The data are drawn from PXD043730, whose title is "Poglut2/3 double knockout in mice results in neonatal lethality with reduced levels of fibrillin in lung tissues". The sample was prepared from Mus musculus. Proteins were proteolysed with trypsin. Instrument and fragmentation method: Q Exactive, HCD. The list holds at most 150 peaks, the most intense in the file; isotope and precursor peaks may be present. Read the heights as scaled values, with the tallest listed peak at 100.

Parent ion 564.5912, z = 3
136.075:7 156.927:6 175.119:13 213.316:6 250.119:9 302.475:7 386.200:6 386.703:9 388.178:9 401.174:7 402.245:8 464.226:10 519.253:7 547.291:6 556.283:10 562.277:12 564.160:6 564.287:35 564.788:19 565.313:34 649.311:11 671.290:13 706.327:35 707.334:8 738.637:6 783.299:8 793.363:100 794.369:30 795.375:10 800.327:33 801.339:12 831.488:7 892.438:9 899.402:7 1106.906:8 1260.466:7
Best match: NYHQQEVSGSC[Carbamidomethyl]NLR - 99%
Modifications: carbamidomethylation on C11 | Mass error: +2.1 ppm | Share of listed intensity explained: 61% | Bonds covered: 8 of 13 | Source protein: C-C motif chemokine 25 (Ccl25, O35903) | Species: Mus musculus | Precursor neutral mass: 1690.752 Da | Order taken from the database: N1-Q5, N12-L13
Peaks accounted for: y7 (793.363), y6 (706.327), b6 (800.327), y7+i (794.369), y1 (175.119), b5 (671.290), y4 (562.277), y5 (649.311), y7+2i (795.375), y8 (892.438), a2 (250.119), y7-H2O^2 (388.178), b6-NH3 (783.299), y6+i (707.334), y3 (402.245), b7 (899.402), imm(Y) (136.075)